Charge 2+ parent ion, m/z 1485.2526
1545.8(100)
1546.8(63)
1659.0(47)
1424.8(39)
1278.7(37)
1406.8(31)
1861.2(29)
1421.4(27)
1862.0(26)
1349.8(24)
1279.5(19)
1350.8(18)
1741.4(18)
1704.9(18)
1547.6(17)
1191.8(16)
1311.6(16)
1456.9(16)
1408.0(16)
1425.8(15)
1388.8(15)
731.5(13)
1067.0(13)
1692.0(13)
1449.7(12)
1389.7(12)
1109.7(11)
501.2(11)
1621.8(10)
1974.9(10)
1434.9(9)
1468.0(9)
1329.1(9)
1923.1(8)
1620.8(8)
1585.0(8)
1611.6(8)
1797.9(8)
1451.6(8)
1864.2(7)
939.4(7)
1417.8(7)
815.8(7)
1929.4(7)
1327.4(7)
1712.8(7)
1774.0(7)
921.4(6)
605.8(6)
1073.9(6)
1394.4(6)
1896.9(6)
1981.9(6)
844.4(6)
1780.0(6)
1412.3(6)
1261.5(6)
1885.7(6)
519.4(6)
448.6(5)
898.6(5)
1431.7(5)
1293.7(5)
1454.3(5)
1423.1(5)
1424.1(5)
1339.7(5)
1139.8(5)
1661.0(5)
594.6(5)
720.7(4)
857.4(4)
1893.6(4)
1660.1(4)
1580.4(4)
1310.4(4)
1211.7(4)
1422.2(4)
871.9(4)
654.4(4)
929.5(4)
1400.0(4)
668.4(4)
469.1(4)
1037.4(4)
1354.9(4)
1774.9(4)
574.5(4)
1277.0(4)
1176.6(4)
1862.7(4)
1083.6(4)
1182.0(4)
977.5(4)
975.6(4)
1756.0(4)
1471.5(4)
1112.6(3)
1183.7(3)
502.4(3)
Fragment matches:
- y4, 519.4
- y6 +VL, 731.5
- y7 +I, 844.4
- y11, 1278.7
- y12 +A, 1349.8
- y14 +PV, 1545.8
- y15 +I, 1659.0
- y16 +D, 1774.0
- y17 +S, 1861.2
- y25^2, 1329.1
- y27^2 +PS, 1421.4
- b12, 1109.7
- b15 +SDI, 1424.8
- b17 +PV, 1620.8
- b18 +A, 1692.0
- y13-NH3, 1431.7
- y16-H2O, 1756.0
- b14-H2O, 1293.7
- b15-H2O, 1406.8
- y11+i, 1279.5
- y12+i, 1350.8
- b15-H2O+i, 1408.0
- b15+i, 1425.8
- y14+i, 1546.8
- b17+i, 1621.8
- y15+i, 1660.1
- y16+i, 1774.9
Possible identities:
#1 AGPSTPVEISGLSDIPVAGDDFIVLENEK (confident)
Formula: C131H209N31O47
Bond coverage: 11 of 28
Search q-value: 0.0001
Protein match: Translation initiation factor IF-2 (infB, A0ABT5UM31)
Organism: Eubacterium limosum
Precursor neutral mass: 2968.491 Da

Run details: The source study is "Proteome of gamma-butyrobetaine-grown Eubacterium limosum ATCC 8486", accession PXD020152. The biological source of the sample is Eubacterium limosum. Experimental condition: strain: ATCC 8486; genome: CP019962.1; material: cells; treatment: gamma-butyrobetaine as growth substrate; dose: 50 mM; medium: defined anaerobic low salt medium. Digestion was done with trypsin. Tandem mass spectra were obtained on Orbitrap Fusion. Expect fragment mass errors of up to 0.5 m/z.